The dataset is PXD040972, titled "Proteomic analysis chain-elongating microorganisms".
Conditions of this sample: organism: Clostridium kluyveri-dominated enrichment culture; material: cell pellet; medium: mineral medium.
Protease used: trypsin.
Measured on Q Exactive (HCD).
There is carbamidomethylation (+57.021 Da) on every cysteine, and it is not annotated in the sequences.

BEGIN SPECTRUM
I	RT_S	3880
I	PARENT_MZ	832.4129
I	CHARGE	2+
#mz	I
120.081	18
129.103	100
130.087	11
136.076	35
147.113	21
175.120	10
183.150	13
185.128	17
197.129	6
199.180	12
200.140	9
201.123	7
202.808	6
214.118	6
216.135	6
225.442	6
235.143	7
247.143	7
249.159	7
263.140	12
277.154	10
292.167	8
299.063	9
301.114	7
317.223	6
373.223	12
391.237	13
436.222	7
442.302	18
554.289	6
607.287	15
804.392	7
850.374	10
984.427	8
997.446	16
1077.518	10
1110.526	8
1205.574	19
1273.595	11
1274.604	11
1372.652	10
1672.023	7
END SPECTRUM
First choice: KYVYLFNEGNASMK
Estimated confidence: 99%
Modifications: none
Theoretical neutral mass: 1662.8076 Da
Precursor error: +2.2 ppm
Intensity explained: 58%
Residues the ladder does not order: K1-Y2, N7-E8, G9-N10, A11-M13
Identified fragments: y1 +K at 147.113, y4 +ASM at 436.222, y6 +GN at 607.287, y8 +NE at 850.374, y9 +F at 997.446, y10 +L at 1110.526, y11 +Y at 1273.595, y12 +V at 1372.652, b2 +KY at 292.167, b3 +V at 391.237, b4 +Y at 554.289, y1-18 at 129.103, y1-17 at 130.087, b3-18 at 373.223, int NEG at 301.114, imm. F at 120.081, imm. Y at 136.076, y11 13C at 1274.604